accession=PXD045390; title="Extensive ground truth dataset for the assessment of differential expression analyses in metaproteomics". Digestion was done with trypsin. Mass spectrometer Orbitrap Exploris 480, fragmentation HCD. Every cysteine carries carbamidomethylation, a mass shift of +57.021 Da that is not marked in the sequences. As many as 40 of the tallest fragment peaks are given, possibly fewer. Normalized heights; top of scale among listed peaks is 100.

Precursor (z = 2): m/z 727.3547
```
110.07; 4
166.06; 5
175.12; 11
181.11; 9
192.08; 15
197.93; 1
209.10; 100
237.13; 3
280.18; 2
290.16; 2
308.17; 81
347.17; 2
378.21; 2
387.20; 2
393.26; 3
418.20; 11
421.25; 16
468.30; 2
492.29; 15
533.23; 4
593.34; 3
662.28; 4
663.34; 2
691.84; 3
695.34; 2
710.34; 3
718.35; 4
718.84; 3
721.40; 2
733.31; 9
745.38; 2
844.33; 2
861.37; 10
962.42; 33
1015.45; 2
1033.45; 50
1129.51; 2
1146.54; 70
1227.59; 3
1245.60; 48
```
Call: AHVIATQAEDAGDR
Probability: 0.99
Chemical formula: C59H96N20O23
Calculated mass: 1452.6957 Da
Bond coverage: 12 of 13
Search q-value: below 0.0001
Measured neutral mass: 1452.695 Da
Residues whose order the peaks leave open: G12-D13
Matched peaks: 175.12 y1; 347.17 y3; 418.20 y4; 533.23 y5; 662.28 y6; 733.31 y7; 861.37 y8; 962.42 y9; 1033.45 y10; 1146.54 y11; 1245.60 y12; 691.84 y13^2; 209.10 b2; 308.17 b3; 421.25 b4; 492.29 b5; 593.34 b6; 721.40 b7; 1015.45 y10-18; 1129.51 y11-17; 1227.59 y12-18; 290.16 b3-18; 181.11 a2; 280.18 a3; 393.26 a4; 718.35 p-18^2; 718.84 p-17^2; 237.13 int(HV); 110.07 Imm-H